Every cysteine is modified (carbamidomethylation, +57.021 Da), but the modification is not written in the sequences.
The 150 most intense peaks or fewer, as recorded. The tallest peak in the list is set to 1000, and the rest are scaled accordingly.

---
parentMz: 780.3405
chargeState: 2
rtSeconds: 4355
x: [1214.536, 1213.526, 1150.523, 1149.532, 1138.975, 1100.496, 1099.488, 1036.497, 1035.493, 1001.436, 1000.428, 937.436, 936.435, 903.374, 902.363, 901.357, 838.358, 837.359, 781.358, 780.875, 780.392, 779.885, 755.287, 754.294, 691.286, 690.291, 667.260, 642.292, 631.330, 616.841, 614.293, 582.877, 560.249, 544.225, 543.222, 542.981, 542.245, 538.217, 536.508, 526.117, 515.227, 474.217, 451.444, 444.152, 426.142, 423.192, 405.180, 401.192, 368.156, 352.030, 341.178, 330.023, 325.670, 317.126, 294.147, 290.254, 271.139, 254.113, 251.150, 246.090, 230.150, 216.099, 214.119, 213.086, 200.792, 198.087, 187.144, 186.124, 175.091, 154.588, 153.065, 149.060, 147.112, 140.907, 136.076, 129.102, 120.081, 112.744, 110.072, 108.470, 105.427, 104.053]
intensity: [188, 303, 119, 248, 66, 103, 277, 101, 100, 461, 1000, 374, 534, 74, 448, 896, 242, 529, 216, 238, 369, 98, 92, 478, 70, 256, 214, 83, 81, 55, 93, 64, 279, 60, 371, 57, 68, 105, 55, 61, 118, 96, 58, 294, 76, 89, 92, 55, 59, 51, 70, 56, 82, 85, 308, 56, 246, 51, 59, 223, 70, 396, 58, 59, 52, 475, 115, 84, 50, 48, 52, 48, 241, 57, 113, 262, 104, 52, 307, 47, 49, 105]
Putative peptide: GSAMNVVFSEDEM(ox)K (almost certain, 99%)
Modified residues: oxidation on M13
Explained intensity: 72%
Bonds covered: 11 of 13
Protein's organism: Homo sapiens
What each peak is:
104.053 imm(M)
120.081 imm(F)
129.102 y1-H2O
147.112 y1
186.124 int NV-CO
198.087 b3-H2O
214.119 int NV
216.099 b3
230.150 y2-CH4SO
246.090 int MN
294.147 y2
317.126 int AMN
405.180 y3-H2O
423.192 y3
444.152 b5-NH3
474.217 y4-CH4SO
538.217 y4
542.245 b6-H2O
543.222 b6-NH3
544.225 b6-NH3 iso1
560.249 b6
642.292 b7-NH3
667.260 y5
690.291 y6-CH4SO
754.294 y6
837.359 y7-CH4SO
838.358 y7-CH4SO iso1
901.357 y7
902.363 y7 iso1
903.374 y7 iso2
936.435 y8-CH4SO
937.436 y8-CH4SO iso1
1000.428 y8
1001.436 y8 iso1
1035.493 y9-CH4SO
1036.497 y9-CH4SO iso1
1099.488 y9
1100.496 y9 iso1
1213.526 y10
1214.536 y10 iso1

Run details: The material is from Homo sapiens. Experimental condition: method: Q Exactive, LC-MS/MS. Precursors were fragmented using HCD.